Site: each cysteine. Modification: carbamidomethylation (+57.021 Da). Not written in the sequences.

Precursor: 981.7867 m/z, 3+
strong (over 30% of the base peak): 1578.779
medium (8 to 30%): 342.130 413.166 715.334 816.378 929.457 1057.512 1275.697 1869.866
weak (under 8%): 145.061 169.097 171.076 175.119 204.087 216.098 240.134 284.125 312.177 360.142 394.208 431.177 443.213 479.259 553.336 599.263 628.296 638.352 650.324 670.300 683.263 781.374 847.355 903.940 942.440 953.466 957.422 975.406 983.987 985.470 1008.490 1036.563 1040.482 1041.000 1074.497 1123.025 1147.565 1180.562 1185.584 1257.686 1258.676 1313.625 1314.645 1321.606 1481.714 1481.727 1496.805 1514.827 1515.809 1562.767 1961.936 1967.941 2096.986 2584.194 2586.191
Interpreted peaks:
- 175.119: y1 +R
- 312.177: y2 +H
- 443.213: y3 +M
- 628.296: y5 +GQ
- 715.334: y6 +S
- 816.378: y7 +T
- 929.457: y8 +I
- 1057.512: y9 +Q
- 1185.584: y10 +Q
- 1313.625: y11 +Q
- 1481.727: y13 +PA
- 1578.779: y14 +P
- 1869.866: y17 +GSM(ox)
- 2096.986: y19 +QV
- 2584.194: y23
- 145.061: b2 +SG
- 216.098: b3 +A
- 847.355: b9
- 975.406: b10 +Q
- 1074.497: b11 +V
- 1040.482: y9-NH3
- 781.374: y14-NH3++
- 683.263: b8-NH3
- 169.097: int(PA)
- 284.125: int(GPE)
- 394.208: int(PPAQ)
- 650.324: int(PPAQQQ)
Assignment: SGASGPENFQVGSM(ox)PPAQQQITSGQMHR
Assignment confidence: 99%
Modified residues: oxidation on M14
Formula: C121H191N39O43S2
Calculated mass: 2942.3399 Da
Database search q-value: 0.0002
From protein: Talin-1 (TLN1, Q9Y490)
Position in protein: 455-482
Organism: Homo sapiens
Residues the ladder does not order: S1-G2, S4-G5, P6-F9, G12-M14, P16-A17, G24-Q25

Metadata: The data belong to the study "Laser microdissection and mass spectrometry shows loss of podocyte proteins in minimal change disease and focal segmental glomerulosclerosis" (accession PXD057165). Sample from Homo sapiens. Conditions of this sample: material: kidney glomeruli (laser-microdissected, FFPE biopsy); clinical group: minimal change disease. The peptides result from digestion with trypsin. The mass spectrometer was Q Exactive.